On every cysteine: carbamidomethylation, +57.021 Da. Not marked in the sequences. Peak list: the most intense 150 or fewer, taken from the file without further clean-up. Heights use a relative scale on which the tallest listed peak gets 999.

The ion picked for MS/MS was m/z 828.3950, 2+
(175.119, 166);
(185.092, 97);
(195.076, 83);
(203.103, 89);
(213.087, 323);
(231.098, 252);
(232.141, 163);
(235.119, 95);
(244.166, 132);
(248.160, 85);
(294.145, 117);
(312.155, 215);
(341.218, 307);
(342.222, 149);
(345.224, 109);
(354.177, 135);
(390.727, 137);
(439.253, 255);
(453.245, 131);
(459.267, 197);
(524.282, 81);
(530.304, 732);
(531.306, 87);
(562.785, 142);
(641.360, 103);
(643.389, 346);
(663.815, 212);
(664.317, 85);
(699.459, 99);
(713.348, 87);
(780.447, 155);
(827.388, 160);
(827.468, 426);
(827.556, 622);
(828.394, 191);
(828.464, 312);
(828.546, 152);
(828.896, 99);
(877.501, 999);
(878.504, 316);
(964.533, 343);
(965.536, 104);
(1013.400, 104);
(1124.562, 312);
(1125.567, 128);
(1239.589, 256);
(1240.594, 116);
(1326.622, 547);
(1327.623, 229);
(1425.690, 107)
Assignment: ETVSDCSPHIANIGR - near certain
Modifications: only the fixed ones; Molecular formula: C67H110N22O25S; Calculated monoisotopic mass: 1654.7733 Da; Error: +1.3 ppm; Explained intensity: 72%; Neutral mass: 1654.775 Da
Fragment annotation:
  175.119 y1
  185.092 SP internal
  203.103 a2
  213.087 b2-H2O
  231.098 b2
  232.141 y2
  235.119 PH internal
  312.155 b3-H2O
  345.224 y3
  390.727 y7++
  439.253 y8++
  459.267 y4
  530.304 y5
  531.306 y5 13C
  562.785 y10++
  643.389 y6
  663.815 y12++
  664.317 y12++ 13C
  713.348 y13++
  780.447 y7
  828.394 precursor++
  828.896 precursor++ 13C
  877.501 y8
  878.504 y8 13C
  964.533 y9
  965.536 y9 13C
  1013.400 b9
  1124.562 y10
  1125.567 y10 13C
  1239.589 y11
  1240.594 y11 13C
  1326.622 y12
  1327.623 y12 13C
  1425.690 y13

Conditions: In terms of species, the sample is from Homo sapiens. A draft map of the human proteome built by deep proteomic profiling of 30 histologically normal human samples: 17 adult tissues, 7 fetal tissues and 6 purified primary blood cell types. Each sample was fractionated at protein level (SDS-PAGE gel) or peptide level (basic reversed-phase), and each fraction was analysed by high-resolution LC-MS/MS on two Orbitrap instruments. The sample: clinical group: histologically normal; time: adult; material: CD4+ T cells; extract: basic reversed-phase peptide fractionation; method: basic reversed-phase fractionation, LTQ Orbitrap Elite; fraction: 20. These are HCD spectra.